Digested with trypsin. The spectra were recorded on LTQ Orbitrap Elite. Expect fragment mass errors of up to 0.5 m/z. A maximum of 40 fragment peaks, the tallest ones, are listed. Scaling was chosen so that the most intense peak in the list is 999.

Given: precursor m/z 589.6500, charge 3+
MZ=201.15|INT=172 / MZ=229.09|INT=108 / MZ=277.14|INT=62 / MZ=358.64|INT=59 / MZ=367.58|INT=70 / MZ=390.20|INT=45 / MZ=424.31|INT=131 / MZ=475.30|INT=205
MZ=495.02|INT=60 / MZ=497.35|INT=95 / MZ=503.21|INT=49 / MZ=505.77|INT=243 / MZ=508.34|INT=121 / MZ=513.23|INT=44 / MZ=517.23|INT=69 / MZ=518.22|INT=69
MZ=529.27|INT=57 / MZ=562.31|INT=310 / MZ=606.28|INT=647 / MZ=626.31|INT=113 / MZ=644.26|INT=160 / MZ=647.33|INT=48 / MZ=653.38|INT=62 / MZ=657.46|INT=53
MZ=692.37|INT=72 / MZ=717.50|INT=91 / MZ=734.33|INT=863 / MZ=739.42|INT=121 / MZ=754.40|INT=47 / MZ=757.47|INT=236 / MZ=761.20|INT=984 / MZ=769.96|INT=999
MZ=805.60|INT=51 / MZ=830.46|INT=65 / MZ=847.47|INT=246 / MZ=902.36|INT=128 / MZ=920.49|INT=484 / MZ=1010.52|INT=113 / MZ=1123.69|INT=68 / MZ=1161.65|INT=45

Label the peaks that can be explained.
201.15 [a2], 229.09 [b2], 424.31 [y7^2+], 475.30 [y4], 503.21 [a5], 505.77 [y8^2+], 508.34 [b9-18^2+], 513.23 [b5-18], 517.23 [b9^2+], 562.31 [y9^2+], 606.28 [y5], 626.31 [b6-18], 644.26 [b6], 647.33 [b11^2+], 653.38 [y11-18^2+], 717.50 [y12-18^2+], 734.33 [y6], 739.42 [b7-18], 754.40 [b13^2+], 757.47 [b7], 769.96 [y13^2+], 830.46 [y7-17], 847.47 [y7], 902.36 [b8-18], 920.49 [b8], 1010.52 [y8], 1123.69 [y9], 1161.65 [b10]

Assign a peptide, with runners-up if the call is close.
DISQSILYLQMNTLK (almost certain)

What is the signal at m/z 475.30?
Peak m/z 475.30 -> y4: the last 4 residues (NTLK), charge 1+.

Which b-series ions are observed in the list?
b2, b6, b7, b8, b9, b10, b11 and b13.

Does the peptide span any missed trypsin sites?
Missed cleavages: none.

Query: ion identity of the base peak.
Peak at m/z 769.96, assigned y13^2+: the last 13 residues (SQSILYLQMNTLK), charge 2+.